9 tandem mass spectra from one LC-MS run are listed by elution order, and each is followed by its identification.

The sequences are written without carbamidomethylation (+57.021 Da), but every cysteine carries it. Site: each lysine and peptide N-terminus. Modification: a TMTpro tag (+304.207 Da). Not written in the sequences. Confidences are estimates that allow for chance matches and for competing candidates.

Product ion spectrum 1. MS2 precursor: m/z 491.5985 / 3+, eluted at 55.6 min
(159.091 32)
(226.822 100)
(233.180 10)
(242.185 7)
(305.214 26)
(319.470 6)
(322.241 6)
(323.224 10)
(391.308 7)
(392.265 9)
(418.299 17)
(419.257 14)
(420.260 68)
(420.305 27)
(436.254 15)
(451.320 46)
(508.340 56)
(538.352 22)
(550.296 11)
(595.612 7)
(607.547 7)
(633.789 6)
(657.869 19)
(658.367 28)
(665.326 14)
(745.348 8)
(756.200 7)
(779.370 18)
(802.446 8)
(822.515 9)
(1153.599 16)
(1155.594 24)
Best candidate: MNDNWGK - 0.99
Calculated monoisotopic mass: 1471.7739 Da
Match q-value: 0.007
Protein: Uncharacterized protein (Bd1687, Q6MME7)
Residues: 1-7
Species: Bdellovibrio bacteriovorus
Assigned peaks: 159.091 [imm W], 305.214 [intact tag], 436.254 [b1], 451.320 [y1], 508.340 [y2], 550.296 [b2], 665.326 [b3], 779.370 [b4]

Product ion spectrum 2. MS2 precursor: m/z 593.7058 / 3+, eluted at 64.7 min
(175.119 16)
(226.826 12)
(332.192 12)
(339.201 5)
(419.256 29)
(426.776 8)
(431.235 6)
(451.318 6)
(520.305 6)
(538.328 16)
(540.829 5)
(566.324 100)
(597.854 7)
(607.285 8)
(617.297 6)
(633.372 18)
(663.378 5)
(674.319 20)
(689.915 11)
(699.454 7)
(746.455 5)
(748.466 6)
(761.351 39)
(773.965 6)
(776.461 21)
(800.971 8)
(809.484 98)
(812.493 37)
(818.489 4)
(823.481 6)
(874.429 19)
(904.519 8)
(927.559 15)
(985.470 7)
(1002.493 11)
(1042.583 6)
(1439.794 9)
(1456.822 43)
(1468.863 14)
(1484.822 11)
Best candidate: KDVENALLIR - 0.90
Calculated monoisotopic mass: 1778.0911 Da
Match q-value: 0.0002
Protein: Transcriptional regulator (Bd1640, Q6MMI9)
Residues: 105-114
Species: Bdellovibrio bacteriovorus
Assigned peaks: 175.119 [y1], 426.776 [b2^2], 540.829 [b4^2], 597.854 [b5^2], 633.372 [b6^2], 689.915 [b7^2], 699.454 [y6], 746.455 [b8^2], 927.559 [y8], 1042.583 [y9]
Looks chimeric with: NFPIQLSGGEQQR, 3+, precursor 593.32. Ions: 431.235 [y3], 566.324 [b2], 617.297 [y5], 663.378 [b3], 674.319 [y6], 761.351 [y7], 776.461 [b4], 904.519 [b5], 1002.493 [y9]

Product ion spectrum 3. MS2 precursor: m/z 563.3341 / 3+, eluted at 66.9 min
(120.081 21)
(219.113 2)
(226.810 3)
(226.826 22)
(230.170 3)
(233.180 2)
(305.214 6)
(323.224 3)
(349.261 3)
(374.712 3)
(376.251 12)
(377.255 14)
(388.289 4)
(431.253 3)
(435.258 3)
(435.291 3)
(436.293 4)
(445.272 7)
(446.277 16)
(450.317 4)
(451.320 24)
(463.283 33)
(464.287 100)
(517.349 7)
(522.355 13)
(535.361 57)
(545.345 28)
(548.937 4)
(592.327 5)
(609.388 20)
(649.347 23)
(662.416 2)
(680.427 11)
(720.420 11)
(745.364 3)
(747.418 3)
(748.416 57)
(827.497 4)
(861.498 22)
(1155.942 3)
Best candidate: TADGVIFASAK - 0.98
Calculated monoisotopic mass: 1686.9802 Da
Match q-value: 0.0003
Protein: TolB protein (Bd0632, Q6MQ52)
Residues: 524-534
Species: Bdellovibrio bacteriovorus
Assigned peaks: 120.081 [imm F], 305.214 [intact tag], 451.320 [y1], 522.355 [y2], 592.327 [b3], 609.388 [y3], 649.347 [b4], 662.416 [y4-18], 680.427 [y4], 720.420 [a5], 748.416 [b5], 827.497 [y5], 861.498 [b6]

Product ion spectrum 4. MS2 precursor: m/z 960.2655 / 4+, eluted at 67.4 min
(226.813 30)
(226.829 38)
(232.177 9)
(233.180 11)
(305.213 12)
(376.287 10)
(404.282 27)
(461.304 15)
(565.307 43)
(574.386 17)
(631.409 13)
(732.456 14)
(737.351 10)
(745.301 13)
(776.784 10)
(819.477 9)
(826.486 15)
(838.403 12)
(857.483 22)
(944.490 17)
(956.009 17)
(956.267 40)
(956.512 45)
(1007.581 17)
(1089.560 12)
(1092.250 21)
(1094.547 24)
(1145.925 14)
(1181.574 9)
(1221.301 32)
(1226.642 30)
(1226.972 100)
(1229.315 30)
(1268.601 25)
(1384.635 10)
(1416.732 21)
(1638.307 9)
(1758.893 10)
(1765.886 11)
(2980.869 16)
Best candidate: VGIGTFQPKDEKNQDSTELTGDINYR - 0.90
Calculated monoisotopic mass: 3837.0366 Da
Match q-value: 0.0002
Protein: Serine protein kinase (prkA, Q6MR70)
Residues: 248-273
Species: Bdellovibrio bacteriovorus
Assigned peaks: 305.213 [intact tag], 376.287 [a1], 404.282 [b1], 461.304 [b2], 565.307 [y4], 574.386 [b3], 631.409 [b4], 732.456 [b5], 737.351 [y6], 826.486 [b10^2], 838.403 [y7], 857.483 [b15^3], 944.490 [y19^3], 956.009 [precursor-17^4], 956.267 [precursor-17^4 13C], 956.512 [precursor-17^4 13C2], 1007.581 [b7], 1181.574 [y10], 1268.601 [y11]

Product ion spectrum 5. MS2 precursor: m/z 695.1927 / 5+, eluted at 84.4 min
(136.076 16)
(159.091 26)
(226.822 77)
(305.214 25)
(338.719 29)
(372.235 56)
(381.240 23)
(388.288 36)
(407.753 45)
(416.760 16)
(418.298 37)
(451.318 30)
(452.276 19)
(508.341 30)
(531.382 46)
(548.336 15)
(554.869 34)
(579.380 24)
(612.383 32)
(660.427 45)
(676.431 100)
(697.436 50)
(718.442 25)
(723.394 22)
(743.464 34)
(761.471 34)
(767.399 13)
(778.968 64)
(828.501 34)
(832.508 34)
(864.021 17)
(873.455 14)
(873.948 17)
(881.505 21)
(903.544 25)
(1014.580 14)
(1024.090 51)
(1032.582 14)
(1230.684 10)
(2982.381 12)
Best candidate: IIETAAEGENINWAVYGLDKPAGK - 0.99
Calculated monoisotopic mass: 3470.9231 Da
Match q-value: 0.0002
Protein: DUF4340 domain-containing protein (Bd1026, Q6MP40)
Residues: 96-119
Species: Bdellovibrio bacteriovorus
Assigned peaks: 136.076 [imm Y], 159.091 [imm W], 305.214 [intact tag], 338.719 [y4^2], 418.298 [b1], 451.318 [y1], 508.341 [y2], 531.382 [b2], 548.336 [int DK], 554.869 [y5^2], 579.380 [y3], 612.383 [y6^2], 660.427 [b3], 676.431 [y4], 697.436 [y8^2], 718.442 [int GLDK], 743.464 [b4-18], 761.471 [b4], 778.968 [y9^2], 828.501 [y10^2], 832.508 [b5], 864.021 [y11^2], 903.544 [b6], 1014.580 [b7-18], 1032.582 [b7]

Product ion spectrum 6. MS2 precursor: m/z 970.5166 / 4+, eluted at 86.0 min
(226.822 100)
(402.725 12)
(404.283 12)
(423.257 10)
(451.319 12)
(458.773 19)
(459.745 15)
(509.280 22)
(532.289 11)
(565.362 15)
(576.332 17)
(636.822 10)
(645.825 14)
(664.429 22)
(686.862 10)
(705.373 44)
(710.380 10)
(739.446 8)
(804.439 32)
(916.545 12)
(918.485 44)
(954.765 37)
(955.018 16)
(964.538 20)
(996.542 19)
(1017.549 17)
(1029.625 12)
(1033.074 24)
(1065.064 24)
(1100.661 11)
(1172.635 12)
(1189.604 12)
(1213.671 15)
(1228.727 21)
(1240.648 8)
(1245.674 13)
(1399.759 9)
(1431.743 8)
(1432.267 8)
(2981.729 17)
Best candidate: VGDEVNVGDTVFTLHGDDKDLLQSALPM[Oxidation]LR - 0.90
Calculated monoisotopic mass: 3878.0381 Da
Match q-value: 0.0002
Protein: thymidine phosphorylase (pdp, Q6MGR7)
Residues: 389-418
Species: Bdellovibrio bacteriovorus
Assigned peaks: 404.283 [b1], 532.289 [y4], 576.332 [b3], 705.373 [b4], 710.380 [y16^3], 739.446 [y7-64], 804.439 [b5], 918.485 [b6], 964.538 [y15-64^2], 996.542 [y15^2], 1017.549 [b7], 1033.074 [y16-64^2], 1065.064 [y16^2], 1189.604 [b9], 1213.671 [y19-64^2], 1245.674 [y19^2], 1399.759 [y23-64^2], 1431.743 [y23^2]
Looks chimeric with: VLAEQALAQPTTDELM[Oxidation]TLVNK, 3+, precursor 970.54. Ions: 451.319 [y1], 565.362 [y2], 664.429 [y3], 916.545 [b6], 1029.625 [b7], 1100.661 [b8], 1228.727 [b9]

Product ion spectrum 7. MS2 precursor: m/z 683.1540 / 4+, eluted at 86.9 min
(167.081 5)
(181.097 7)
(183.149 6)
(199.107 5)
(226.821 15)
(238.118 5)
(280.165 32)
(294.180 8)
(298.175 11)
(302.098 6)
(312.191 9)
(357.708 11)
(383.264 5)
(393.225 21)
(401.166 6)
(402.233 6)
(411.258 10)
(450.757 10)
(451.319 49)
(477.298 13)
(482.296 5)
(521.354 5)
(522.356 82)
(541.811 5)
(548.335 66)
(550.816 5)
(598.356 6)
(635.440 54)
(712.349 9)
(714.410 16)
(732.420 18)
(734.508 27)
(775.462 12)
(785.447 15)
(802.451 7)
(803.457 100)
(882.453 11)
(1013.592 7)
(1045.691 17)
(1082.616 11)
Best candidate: TAAPSAPLSIADDVAPTIVIAK - 0.90
Calculated monoisotopic mass: 2728.5872 Da
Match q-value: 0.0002
Protein: DNA polymerase I (polA, Q6MPP6)
Residues: 303-324
Species: Bdellovibrio bacteriovorus
Assigned peaks: 181.097 [int PT-18], 199.107 [int PT], 280.165 [int PLS-18], 294.180 [int PTI-18], 298.175 [int PLS], 302.098 [int ADD], 312.191 [int PTI], 401.166 [int ADDV], 411.258 [int PLSI], 451.319 [y1], 477.298 [b2], 482.296 [int PLSIA], 522.356 [y2], 548.335 [b3], 635.440 [y3], 714.410 [b5-18], 732.420 [b5], 734.508 [y4], 775.462 [a6], 785.447 [b6-18], 803.457 [b6], 1013.592 [b8], 1045.691 [y7], 1082.616 [b9-18]

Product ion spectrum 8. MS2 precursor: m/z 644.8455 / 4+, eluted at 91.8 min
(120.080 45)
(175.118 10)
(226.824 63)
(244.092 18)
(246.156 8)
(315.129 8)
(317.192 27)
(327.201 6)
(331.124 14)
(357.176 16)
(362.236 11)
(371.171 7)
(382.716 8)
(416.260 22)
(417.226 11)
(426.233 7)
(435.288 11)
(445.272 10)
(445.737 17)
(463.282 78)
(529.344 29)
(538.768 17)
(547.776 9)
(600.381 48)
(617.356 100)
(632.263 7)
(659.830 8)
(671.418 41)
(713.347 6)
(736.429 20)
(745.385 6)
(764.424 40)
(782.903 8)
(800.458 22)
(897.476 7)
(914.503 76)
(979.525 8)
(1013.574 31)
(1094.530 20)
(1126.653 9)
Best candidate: GTPGFSGADLENLVNEAALVAAR - 0.99
Calculated monoisotopic mass: 2575.3567 Da
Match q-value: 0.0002
Protein: ATP-dependent zinc metalloprotease FtsH 1 (ftsH1, Q6MLS7)
Residues: 363-385
Species: Bdellovibrio bacteriovorus
Assigned peaks: 120.080 [imm F], 175.118 [y1], 244.092 [int EN], 246.156 [y2], 315.129 [int NEA], 317.192 [y3], 327.201 [int NLV], 331.124 [int SGAD], 357.176 [int LEN], 362.236 [b1], 416.260 [y4], 435.288 [a2], 445.272 [b2-18], 463.282 [b2], 529.344 [y5], 600.381 [y6], 617.356 [b4], 671.418 [y7], 736.429 [a5], 764.424 [b5], 800.458 [y8], 897.476 [y9-17], 914.503 [y9], 1013.574 [y10], 1126.653 [y11]

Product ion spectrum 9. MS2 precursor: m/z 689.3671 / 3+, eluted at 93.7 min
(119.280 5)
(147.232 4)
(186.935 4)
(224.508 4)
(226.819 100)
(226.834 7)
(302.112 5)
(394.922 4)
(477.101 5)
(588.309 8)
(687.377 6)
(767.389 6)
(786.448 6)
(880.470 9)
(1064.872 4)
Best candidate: EFADIWDVVVGADVAR - 0.90
Calculated monoisotopic mass: 2065.0805 Da
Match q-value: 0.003
Protein: ABC-type antimicrobial peptide transporter, permease component (Bd1112, Q6MNW8)
Residues: 139-154
Species: Bdellovibrio bacteriovorus
Assigned peaks: 588.309 [y6], 687.377 [y7], 767.389 [b4], 786.448 [y8], 880.470 [b5]

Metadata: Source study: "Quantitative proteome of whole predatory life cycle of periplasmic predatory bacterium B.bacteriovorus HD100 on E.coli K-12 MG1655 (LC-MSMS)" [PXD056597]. Biological source: Bdellovibrio bacteriovorus HD100. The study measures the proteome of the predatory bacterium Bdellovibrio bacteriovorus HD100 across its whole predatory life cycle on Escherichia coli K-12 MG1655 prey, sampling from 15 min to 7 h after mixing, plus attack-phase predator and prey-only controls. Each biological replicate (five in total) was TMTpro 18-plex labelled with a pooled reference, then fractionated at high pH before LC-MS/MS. Sample details: strain: HD100 and K-12 MG1655; material: cell pellet; genotype: wild type; medium: Ca/HEPES buffer. Protease: trypsin. Acquisition was done on Orbitrap Fusion Lumos.